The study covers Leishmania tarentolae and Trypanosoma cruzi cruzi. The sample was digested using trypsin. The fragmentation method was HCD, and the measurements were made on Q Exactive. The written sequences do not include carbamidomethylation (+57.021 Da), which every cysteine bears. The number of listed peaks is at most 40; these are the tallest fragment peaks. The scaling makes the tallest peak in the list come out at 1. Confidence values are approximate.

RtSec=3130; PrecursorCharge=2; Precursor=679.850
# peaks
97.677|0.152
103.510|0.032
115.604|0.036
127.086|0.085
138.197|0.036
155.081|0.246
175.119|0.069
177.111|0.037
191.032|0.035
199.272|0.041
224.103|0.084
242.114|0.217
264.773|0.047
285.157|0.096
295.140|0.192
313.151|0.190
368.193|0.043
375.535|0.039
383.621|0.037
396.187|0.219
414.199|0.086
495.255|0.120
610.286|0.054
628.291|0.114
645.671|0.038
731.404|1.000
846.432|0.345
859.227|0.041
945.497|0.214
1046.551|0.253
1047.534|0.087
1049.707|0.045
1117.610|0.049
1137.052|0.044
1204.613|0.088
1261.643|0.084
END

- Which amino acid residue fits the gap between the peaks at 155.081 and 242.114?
  Spacing 87.033 -> serine (S), residue mass 87.032.

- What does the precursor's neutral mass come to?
  1357.685 Da; that is (m/z − 1.00728) times 2.

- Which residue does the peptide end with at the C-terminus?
  Arginine (R).

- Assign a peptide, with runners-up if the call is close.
  PGSATVDPSTATVR (prob. 0.99)

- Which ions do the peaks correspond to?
  y1 at 175.119, y7 at 731.404, y8 at 846.432, y9 at 945.497, y10 at 1046.551, y12 at 1204.613, y13 at 1261.643, b2 at 155.081, b3 at 242.114, b4 at 313.151, b5 at 414.199, b7 at 628.291, b3-H2O at 224.103, b4-H2O at 295.140, b5-H2O at 396.187, b6-H2O at 495.255, b7-H2O at 610.286, a2 at 127.086, a4 at 285.157

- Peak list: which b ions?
  b2, b3, b4, b5 and b7.

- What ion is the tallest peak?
  The signal at m/z 731.404 is annotated y7: the last 7 residues (PSTATVR), charge 1+.

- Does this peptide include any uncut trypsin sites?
  There are none.